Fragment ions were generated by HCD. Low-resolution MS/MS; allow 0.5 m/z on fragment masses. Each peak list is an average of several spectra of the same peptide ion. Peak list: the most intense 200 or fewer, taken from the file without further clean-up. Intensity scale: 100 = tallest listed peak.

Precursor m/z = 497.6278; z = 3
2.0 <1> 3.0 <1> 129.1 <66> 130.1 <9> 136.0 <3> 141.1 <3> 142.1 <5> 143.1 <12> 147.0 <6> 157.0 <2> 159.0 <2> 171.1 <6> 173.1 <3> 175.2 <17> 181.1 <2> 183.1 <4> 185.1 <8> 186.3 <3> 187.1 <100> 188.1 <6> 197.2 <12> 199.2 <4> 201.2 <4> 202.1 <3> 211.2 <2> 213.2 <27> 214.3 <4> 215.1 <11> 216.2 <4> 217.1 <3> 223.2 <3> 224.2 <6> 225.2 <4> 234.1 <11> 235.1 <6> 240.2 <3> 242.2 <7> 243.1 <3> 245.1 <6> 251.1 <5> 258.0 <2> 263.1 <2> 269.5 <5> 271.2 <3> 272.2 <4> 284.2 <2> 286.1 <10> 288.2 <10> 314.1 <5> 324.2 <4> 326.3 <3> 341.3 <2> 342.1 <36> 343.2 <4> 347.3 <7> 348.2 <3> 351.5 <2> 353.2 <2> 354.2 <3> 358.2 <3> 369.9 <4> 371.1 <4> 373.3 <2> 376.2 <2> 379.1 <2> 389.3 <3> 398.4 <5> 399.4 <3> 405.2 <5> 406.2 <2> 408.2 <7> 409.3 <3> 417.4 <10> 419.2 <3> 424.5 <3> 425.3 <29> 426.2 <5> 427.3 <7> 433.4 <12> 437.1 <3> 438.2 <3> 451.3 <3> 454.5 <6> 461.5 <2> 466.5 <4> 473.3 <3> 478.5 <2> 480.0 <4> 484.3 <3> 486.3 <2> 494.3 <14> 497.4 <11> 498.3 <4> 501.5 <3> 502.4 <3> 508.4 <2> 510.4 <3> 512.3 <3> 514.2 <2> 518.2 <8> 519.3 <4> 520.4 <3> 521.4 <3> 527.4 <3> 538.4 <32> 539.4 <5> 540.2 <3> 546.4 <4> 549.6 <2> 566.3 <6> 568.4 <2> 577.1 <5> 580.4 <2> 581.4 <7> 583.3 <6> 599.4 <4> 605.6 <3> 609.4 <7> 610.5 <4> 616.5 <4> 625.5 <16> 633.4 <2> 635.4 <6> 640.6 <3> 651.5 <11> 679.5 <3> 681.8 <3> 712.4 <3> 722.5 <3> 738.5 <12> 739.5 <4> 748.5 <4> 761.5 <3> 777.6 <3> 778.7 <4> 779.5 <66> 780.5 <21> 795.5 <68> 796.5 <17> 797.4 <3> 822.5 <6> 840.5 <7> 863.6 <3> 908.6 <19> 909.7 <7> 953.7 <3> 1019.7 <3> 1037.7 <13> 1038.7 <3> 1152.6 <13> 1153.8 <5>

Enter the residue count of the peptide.
Number of residues: 13.

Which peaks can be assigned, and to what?
175.2 is y_1+ +R | 288.2 is y_2+ +L | 425.3 is y_3+ +H | 213.2 is y_3++ | 538.4 is y_4+ +I | 651.5 is y_5+ +I | 738.5 is y_6+ +S | 795.5 is y_7+ +G | 908.6 is y_8+ +I | 1037.7 is y_9+ +E | 1152.6 is y_10+ +D | 625.5 is y_11++ +P | 417.4 is y_11+++ | 242.2 is b_2+ +KL | 583.3 is b_5+ +PDE | 840.5 is b_8+ +IGS | 426.2 is y_3+ M+1 | 539.4 is y_4+ M+1 | 739.5 is y_6+ M+1 | 796.5 is y_7+ M+1 | 909.7 is y_8+ M+1 | 1038.7 is y_9+ M+1 | 1153.8 is y_10+ M+1

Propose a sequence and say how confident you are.
KLPDEIGSIIHLR, 0.99

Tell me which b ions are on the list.
b2, b5 and b8.

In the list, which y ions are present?
y1, y2, y3, y4, y5, y6, y7, y8, y9, y10 and y11.

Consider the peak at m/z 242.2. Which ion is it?
The signal at m/z 242.2 is annotated b_2+: the first 2 residues (KL), charge 1+.